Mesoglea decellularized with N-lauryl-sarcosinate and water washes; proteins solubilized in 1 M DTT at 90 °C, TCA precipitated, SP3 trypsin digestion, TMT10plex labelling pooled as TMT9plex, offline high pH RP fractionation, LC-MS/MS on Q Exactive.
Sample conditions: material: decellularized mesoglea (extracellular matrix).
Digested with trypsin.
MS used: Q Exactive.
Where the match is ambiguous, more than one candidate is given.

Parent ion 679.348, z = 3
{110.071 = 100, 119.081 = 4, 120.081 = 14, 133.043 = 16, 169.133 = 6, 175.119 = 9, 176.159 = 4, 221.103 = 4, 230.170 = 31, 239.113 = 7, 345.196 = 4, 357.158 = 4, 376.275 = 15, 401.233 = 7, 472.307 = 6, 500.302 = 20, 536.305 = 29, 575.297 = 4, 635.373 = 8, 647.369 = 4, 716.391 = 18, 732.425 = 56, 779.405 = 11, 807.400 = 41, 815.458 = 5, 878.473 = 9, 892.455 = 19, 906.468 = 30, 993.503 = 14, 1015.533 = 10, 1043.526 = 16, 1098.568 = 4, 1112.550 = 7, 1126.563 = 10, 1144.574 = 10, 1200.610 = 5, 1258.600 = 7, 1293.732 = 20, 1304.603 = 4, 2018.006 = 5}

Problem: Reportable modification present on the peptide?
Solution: Yes, as follows: a TMT 6/10/11-plex tag on the N-terminus, carbamidomethylation on C5, carbamidomethylation on C9, carbamidomethylation on C12 and a TMT 6/10/11-plex tag on K13.

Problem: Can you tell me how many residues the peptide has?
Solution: 13 residues.

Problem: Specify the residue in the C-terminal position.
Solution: Lysine (K).

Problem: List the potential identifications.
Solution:
1. (tmt)-GNVFC(cam)VHTC(cam)PVC(cam)K(tmt) (near certain)

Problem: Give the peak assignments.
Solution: immonium H (110.071) | immonium F (120.081) | immonium C(cam) (133.043) | HT-18 internal (221.103) | cleaved tag (230.170) | HT internal (239.113) | C(cam)PV internal (357.158) | y1 (376.275) | b2 (401.233) | a3 (472.307) | b3 (500.302) | y2 (536.305) | y3 (635.373) | b4 (647.369) | y4 (732.425) | a5 (779.405) | b5 (807.400) | a6 (878.473) | y5 (892.455) | b6 (906.468) | y6 (993.503) | a7 (1015.533) | b7 (1043.526) | y7-18 (1112.550) | b8-18 (1126.563) | b8 (1144.574) | b9 (1304.603)